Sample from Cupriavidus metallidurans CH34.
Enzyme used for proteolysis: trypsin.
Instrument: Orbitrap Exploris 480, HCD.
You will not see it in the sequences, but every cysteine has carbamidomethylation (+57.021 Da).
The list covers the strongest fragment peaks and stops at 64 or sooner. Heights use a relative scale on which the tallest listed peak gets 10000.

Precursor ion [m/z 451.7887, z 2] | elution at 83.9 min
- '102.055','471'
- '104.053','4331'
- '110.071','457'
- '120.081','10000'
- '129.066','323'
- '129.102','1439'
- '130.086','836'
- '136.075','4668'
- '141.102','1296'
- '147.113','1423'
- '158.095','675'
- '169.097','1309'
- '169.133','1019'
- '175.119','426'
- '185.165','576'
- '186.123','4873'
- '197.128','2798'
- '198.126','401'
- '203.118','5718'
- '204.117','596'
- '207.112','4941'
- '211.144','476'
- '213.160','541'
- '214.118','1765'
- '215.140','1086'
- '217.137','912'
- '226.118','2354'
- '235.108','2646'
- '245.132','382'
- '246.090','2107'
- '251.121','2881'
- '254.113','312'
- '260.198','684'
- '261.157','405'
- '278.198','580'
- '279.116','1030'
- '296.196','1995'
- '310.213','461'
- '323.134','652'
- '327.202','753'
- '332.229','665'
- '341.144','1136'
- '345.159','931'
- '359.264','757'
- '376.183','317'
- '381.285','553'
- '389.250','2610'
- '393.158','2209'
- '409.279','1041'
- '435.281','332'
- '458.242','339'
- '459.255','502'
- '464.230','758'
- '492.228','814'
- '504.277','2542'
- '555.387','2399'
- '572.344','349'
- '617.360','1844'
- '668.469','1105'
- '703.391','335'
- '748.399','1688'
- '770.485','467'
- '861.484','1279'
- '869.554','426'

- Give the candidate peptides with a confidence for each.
  AYLPVVLK
Confidence in the match: high

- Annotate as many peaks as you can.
  129.102 y(1)-H2O
130.086 y(1)-NH3
136.075 Y immonium
147.113 y(1)
207.112 a(2)
235.108 b(2)
260.198 y(2)
278.198 y(5)++
296.196 int PVV
310.213 int LPV
359.264 y(3)
409.279 int LPVV
555.387 y(5)
668.469 y(6)